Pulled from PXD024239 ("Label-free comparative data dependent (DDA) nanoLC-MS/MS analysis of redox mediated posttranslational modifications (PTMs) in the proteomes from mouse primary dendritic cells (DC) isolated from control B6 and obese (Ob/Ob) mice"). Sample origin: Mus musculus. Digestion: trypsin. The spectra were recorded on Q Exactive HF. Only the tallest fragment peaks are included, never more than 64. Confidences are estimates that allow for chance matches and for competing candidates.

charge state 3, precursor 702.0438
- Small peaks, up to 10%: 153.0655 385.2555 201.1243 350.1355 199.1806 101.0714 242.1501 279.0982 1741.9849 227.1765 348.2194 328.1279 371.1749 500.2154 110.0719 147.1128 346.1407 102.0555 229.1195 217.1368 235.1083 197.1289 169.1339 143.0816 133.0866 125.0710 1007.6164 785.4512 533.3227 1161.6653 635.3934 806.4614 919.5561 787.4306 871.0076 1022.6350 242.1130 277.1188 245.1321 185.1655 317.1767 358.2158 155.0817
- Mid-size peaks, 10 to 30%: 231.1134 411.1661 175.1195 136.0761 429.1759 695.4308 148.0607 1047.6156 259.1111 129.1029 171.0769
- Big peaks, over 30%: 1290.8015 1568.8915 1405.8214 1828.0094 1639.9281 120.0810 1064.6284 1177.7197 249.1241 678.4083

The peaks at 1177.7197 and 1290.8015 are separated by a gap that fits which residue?
The match is leucine or isoleucine (L/I): gap 113.0818, residue mass 113.0841.

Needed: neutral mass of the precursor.
It is 2103.110 Da, since (m/z − 1.00728) × 3 gives that value.

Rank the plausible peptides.
EFSTAYDLLGALQPGRPLR (prob. 99%)

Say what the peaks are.
immonium Q (101.0714), a_1 (102.0555), immonium F (120.0810), immonium Y (136.0761), int(PG) (155.0817), y_1 (175.1195), int(LL-CO) (199.1806), int(DL-CO) (201.1243), int(LL) (227.1765), int(DL) (229.1195), int(FS) (235.1083), int(LQ) (242.1501), a_2 (249.1241), b_2-H2O (259.1111), b_2 (277.1188), int(YD) (279.0982), b_3-H2O (346.1407), y_6++ (348.2194), int(AYD) (350.1355), y_3 (385.2555), y_6-NH3 (678.4083), y_6 (695.4308), y_7-NH3 (806.4614), y_8-NH3 (919.5561), y_9 (1007.6164), y_10-NH3 (1047.6156), y_10 (1064.6284), y_11 (1177.7197), y_12 (1290.8015), y_13 (1405.8214), y_14 (1568.8915), y_15 (1639.9281), y_17 (1828.0094)

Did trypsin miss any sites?
Zero missed sites.